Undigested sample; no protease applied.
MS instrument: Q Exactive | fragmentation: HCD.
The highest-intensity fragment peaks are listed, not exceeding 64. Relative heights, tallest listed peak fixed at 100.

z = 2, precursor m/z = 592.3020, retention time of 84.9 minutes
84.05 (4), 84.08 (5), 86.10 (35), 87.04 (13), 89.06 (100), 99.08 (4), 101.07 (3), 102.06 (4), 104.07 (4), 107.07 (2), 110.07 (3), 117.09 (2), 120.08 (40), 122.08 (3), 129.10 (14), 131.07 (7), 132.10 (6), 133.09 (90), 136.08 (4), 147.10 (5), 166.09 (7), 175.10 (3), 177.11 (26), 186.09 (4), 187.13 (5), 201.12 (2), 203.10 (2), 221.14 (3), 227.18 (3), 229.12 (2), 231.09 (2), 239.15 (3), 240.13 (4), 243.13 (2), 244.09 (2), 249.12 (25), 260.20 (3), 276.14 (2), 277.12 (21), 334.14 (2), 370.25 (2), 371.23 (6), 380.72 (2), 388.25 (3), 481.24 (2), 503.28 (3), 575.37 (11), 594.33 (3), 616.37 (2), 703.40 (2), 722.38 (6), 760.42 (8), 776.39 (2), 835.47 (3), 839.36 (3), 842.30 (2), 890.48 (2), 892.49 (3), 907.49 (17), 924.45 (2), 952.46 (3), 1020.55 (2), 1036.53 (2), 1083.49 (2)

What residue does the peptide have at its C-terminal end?
Leucine or isoleucine (L/I).

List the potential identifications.
1. FEFGSLDQKL [99%]

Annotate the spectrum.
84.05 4 immonium E-18
84.08 5 immonium K-17
86.10 35 immonium L/I
87.04 13 ?
89.06 100 ?
99.08 4 ?
101.07 3 immonium Q
102.06 4 immonium E
104.07 4 ?
107.07 2 ?
110.07 3 ?
117.09 2 ?
120.08 40 immonium F
122.08 3 ?
129.10 14 ?
131.07 7 ?
132.10 6 y1
133.09 90 ?
136.08 4 ?
147.10 5 ?
166.09 7 ?
175.10 3 ?
177.11 26 ?
186.09 4 ?
187.13 5 ?
201.12 2 ?
203.10 2 ?
221.14 3 ?
227.18 3 ?
229.12 2 ?
231.09 2 ?
239.15 3 ?
240.13 4 ?
243.13 2 ?
244.09 2 ?
249.12 25 a2
260.20 3 y2
276.14 2 ?
277.12 21 b2
334.14 2 int. EFG
370.25 2 y3-18
371.23 6 y3-17
380.72 2 ?
388.25 3 y3
481.24 2 ?
503.28 3 y4
575.37 11 ?
594.33 3 ?
616.37 2 y5
703.40 2 y6
722.38 6 ?
760.42 8 y7
776.39 2 ?
835.47 3 ?
839.36 3 ?
842.30 2 ?
890.48 2 ?
892.49 3 ?
907.49 17 y8
924.45 2 ?
952.46 3 ?
1020.55 2 ?
1036.53 2 y9
1083.49 2 ?

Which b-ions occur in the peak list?
b2.

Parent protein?
Pumilio homolog 2 (PUM2, Q8TB72), residues 784 to 793.

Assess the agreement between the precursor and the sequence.
The theoretical value, m/z 592.3033, yields a relative error of -2.2 ppm.

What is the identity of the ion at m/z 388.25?
Assignment for m/z 388.25: y3, i.e. the last 3 residues (QKL), charge 1+.